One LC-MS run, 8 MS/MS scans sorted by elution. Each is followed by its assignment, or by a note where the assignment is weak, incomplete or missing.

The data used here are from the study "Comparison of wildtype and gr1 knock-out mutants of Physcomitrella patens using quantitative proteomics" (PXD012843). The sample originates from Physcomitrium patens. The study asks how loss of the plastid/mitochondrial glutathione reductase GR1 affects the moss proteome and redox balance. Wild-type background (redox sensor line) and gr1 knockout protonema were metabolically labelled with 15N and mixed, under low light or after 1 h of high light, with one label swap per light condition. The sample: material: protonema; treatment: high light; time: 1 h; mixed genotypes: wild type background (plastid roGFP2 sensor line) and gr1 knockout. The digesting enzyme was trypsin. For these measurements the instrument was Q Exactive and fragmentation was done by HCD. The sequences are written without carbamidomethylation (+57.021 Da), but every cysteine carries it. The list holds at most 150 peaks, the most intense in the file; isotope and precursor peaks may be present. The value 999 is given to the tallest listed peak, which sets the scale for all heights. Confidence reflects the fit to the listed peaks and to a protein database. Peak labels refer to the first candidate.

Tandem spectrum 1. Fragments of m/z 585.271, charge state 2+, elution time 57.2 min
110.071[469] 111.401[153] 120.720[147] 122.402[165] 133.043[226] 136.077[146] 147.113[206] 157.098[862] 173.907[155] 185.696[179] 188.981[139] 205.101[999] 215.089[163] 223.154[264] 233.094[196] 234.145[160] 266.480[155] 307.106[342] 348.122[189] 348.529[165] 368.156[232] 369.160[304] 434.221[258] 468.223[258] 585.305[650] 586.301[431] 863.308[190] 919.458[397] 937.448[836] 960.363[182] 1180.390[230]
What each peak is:
| m/z | ion |
|---|---|
| 147.11 | y_1 |
| 434.22 | y_4 |
| 937.45 | y_9 |
| 233.09 | b_2 |
| 348.12 | b_3 |
| 215.09 | b_2-H2O |
| 205.10 | a_2 |
Top hit: TMDSTSLSAEK
Confidence: likely
Could also be: none

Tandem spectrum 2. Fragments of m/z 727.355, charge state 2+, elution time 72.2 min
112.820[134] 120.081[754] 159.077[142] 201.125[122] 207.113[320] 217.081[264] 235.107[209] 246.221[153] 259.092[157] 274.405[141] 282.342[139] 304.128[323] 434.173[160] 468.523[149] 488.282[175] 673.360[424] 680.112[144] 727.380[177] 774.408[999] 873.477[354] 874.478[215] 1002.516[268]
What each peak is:
| m/z | ion |
|---|---|
| 488.28 | y_4 |
| 673.36 | y_6 |
| 774.41 | y_7 |
| 873.48 | y_8 |
| 1002.52 | y_9 |
| 235.11 | b_2 |
| 304.13 | b_3-H2O |
| 207.11 | a_2 |
| 159.08 | int. TG |
| 201.13 | int. VT |
| 217.08 | int. SE |
| 259.09 | int. EE |
| 120.08 | immonium F |
| 874.48 | y_8+i |
Top hit: FSSEEVTGQNQVK selected as M+1
Confidence: near certain
Could also be: none

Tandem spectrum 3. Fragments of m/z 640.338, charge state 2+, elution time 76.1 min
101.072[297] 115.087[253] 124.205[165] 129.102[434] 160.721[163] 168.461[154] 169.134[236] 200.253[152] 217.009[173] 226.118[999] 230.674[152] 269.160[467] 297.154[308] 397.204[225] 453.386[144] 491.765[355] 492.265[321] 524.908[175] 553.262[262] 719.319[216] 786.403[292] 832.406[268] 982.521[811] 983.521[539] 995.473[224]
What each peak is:
| m/z | ion |
|---|---|
| 786.40 | y_7 |
| 982.52 | y_9 |
| 491.77 | y_9^2 |
| 226.12 | b_3 |
| 297.15 | b_4 |
| 129.10 | y_1-H2O |
| 101.07 | a_2 |
| 269.16 | a_4 |
| 492.27 | y_9^2+i |
| 983.52 | y_9+i |
Top hit: AGPAPVAEVENPK selected as M+1
Confidence: likely
Could also be: none

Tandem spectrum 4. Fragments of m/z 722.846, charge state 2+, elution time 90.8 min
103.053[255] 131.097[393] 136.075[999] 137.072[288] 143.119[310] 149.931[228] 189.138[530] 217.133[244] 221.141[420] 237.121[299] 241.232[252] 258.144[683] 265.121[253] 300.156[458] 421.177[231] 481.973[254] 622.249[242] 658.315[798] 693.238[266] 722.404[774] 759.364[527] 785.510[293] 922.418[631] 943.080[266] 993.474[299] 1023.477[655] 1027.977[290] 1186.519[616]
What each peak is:
| m/z | ion |
|---|---|
| 658.32 | y_5 |
| 759.36 | y_6 |
| 922.42 | y_7 |
| 1023.48 | y_8 |
| 1186.52 | y_9 |
| 258.14 | b_3 |
| 136.08 | immonium Y |
Top hit: SGIYTYTPEQER selected as M+1
Confidence: very likely
Could also be: none

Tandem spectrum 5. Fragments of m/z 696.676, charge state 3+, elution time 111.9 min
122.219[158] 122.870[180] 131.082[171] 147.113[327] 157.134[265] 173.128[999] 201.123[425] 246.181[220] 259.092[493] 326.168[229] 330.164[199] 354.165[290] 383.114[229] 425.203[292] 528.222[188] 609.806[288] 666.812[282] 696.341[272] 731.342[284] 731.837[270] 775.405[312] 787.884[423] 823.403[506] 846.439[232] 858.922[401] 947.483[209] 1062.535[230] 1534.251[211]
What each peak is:
| m/z | ion |
|---|---|
| 147.11 | y_1 |
| 609.81 | y_11^2 |
| 731.34 | y_13^2 |
| 787.88 | y_14^2 |
| 823.40 | y_15^2 |
| 858.92 | y_16^2 |
| 259.09 | b_2 |
| 354.17 | b_3-H2O |
| 425.20 | b_4-H2O |
Top hit: EEIAAIENGEASREDN(deam)VLK
Confidence: toss-up
Could also be: EEIAAIEN(deam)GEASREDNVLK (long shot)
Positional isomers that this scan does not fully resolve.

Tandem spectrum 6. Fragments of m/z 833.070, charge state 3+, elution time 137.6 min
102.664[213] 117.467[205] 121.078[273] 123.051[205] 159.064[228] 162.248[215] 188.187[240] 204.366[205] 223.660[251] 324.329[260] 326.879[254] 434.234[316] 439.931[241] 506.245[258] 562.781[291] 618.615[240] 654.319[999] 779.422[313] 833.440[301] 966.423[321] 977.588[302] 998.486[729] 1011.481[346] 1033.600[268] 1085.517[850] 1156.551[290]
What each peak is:
| m/z | ion |
|---|---|
| 434.23 | y_4 |
| 654.32 | y_6 |
| 998.49 | y_10 |
| 1085.52 | y_11 |
| 1156.55 | y_12 |
| 1011.48 | b_9 |
| 506.25 | b_9^2 |
| 562.78 | b_10^2 |
Top hit: SNHLSELTELSEASGSSLGYGTTR selected as M+1
Confidence: very likely
Could also be: none

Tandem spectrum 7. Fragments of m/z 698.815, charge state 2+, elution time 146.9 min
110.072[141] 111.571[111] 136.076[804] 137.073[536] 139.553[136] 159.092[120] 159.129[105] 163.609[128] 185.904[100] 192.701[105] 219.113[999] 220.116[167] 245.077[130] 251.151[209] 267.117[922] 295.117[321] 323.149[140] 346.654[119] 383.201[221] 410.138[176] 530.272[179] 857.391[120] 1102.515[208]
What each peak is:
| m/z | ion |
|---|---|
| 383.20 | y_3 |
| 530.27 | y_4 |
| 1102.52 | y_9 |
| 410.14 | b_3 |
| 267.12 | a_2 |
| 245.08 | int. DE |
| 251.15 | int. HL |
| 110.07 | immonium H |
| 136.08 | immonium Y |
Top hit: YMDENTIFHLN
Confidence: very likely
Could also be: none

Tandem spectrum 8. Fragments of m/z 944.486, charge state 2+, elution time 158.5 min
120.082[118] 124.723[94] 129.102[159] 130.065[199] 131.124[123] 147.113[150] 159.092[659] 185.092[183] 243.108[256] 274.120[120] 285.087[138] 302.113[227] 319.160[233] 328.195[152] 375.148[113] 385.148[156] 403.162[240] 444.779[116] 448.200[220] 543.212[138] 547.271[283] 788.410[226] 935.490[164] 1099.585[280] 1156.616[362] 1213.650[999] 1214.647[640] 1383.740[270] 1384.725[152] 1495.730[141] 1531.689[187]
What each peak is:
| m/z | ion |
|---|---|
| 147.11 | y_1 |
| 319.16 | y_3 |
| 448.20 | y_4 |
| 547.27 | y_5 |
| 788.41 | y_7 |
| 1099.59 | y_10 |
| 1156.62 | y_11 |
| 1213.65 | y_12 |
| 1383.74 | y_14 |
| 302.11 | b_2 |
| 403.16 | b_3 |
| 129.10 | y_1-H2O |
| 385.15 | b_3-H2O |
| 543.21 | b_5-H2O |
| 274.12 | a_2 |
| 375.15 | int. DTTG |
| 159.09 | immonium W |
| 1214.65 | y_12+i |
Top hit: WDTTGLGGPTLQIVEGDK selected as M+1
Confidence: near certain
Could also be: none